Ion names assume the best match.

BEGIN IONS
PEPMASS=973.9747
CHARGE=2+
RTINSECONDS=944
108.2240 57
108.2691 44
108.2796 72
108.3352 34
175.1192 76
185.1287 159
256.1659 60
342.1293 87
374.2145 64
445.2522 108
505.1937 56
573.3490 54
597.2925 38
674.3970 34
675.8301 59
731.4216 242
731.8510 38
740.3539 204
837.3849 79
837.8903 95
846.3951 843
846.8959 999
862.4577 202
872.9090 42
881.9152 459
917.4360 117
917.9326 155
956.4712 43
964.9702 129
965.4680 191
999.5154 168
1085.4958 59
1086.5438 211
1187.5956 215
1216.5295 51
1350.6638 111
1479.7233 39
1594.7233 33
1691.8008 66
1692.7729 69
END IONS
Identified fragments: 175.1192 (y1); 185.1287 (b2); 256.1659 (b3); 342.1293 (internal-PDE); 374.2145 (y3); 445.2522 (y4); 505.1937 (internal-PDEY); 573.3490 (y5); 597.2925 (b6); 674.3970 (y6); 675.8301 (y12 2+); 731.4216 (y7); 731.8510 (y13-NH3 2+); 740.3539 (y13 2+); 837.3849 (y15-H2O 2+); 837.8903 (y15-NH3 2+); 846.3951 (y15 2+); 846.8959 (y15 2+ iso1); 862.4577 (y8); 872.9090 (y16-H2O 2+); 881.9152 (y16 2+); 917.4360 (y17 2+); 917.9326 (y17 2+ iso1); 964.9702 (p-H2O 2+); 965.4680 (p-NH3 2+); 999.5154 (y9); 1085.4958 (b10); 1086.5438 (y10); 1187.5956 (y11); 1216.5295 (b11); 1350.6638 (y12); 1479.7233 (y13); 1594.7233 (y14); 1691.8008 (y15)
Best match: IAAPDEYTSHMGTKAAQR
Confidence in the match: 0.99
Elemental formula: C82H131N25O28S
Theoretical neutral mass: 1945.9316 Da
Precursor mass error: +1.7 ppm
Bond coverage: 16 of 17
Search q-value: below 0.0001
Protein: Beta-ketoacyl-[acyl-carrier-protein] synthase III (fabH, B2UPJ0)
Residues: 55-72
Protein's organism: Akkermansia muciniphila
Precursor neutral mass: 1945.935 Da

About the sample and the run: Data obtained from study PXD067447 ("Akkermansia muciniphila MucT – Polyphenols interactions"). Species of origin: Akkermansia muciniphila ATCC BAA-835. Conditions of this sample: strain: MucT (ATCC BAA-835); material: cells; medium: basal medium; treatment: vehicle control; time: 21 h. Protein cleavage by trypsin. MS/MS on Orbitrap Exploris 480, fragmentation by HCD.